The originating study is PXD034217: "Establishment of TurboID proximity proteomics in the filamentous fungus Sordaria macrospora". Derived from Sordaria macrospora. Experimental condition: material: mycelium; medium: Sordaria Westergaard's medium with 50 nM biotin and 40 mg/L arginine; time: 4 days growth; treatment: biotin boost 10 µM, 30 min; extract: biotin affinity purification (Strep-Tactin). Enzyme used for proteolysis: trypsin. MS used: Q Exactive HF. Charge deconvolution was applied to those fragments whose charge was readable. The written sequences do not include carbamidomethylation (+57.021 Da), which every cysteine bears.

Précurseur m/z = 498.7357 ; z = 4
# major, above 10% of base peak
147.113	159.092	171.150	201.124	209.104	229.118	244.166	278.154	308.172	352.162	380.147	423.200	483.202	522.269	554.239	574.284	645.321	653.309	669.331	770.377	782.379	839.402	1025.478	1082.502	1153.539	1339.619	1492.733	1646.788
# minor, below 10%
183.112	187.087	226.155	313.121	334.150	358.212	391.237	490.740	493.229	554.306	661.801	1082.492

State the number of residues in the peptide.
Residues: 18.

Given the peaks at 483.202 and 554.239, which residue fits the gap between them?
gap=71.037; residue=alanine (A); residue mass=71.037

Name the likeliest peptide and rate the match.
1) MDVHAVWAGWGHASENPK	0.99

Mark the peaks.
y1 = 147.113 | Imm-W = 159.092 | int HA = 209.104 | y2-H2O = 226.155 | y2 = 244.166 | int VHA = 308.172 | int DVH = 352.162 | y3 = 358.212 | int DVHA = 423.200 | b4 = 483.202 | b5 = 554.239 | y5 = 574.284 | y6 = 645.321 | b6 = 653.309 | y12-NH3^2 = 661.801 | y7 = 782.379 | y9 = 1025.478 | y10 = 1082.502 | y12 = 1339.619 | y15 = 1646.788

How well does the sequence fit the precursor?
The calculated value is m/z 498.7350, and the resulting error is +1.4 ppm.

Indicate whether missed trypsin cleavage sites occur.
Missed sites: 0.

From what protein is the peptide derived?
Biotin carboxylase (SMACR_09567, A0A8S8ZG96), residues 134 to 151.

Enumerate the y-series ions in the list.
y1, y2, y3, y5, y6, y7, y9, y10, y12 and y15.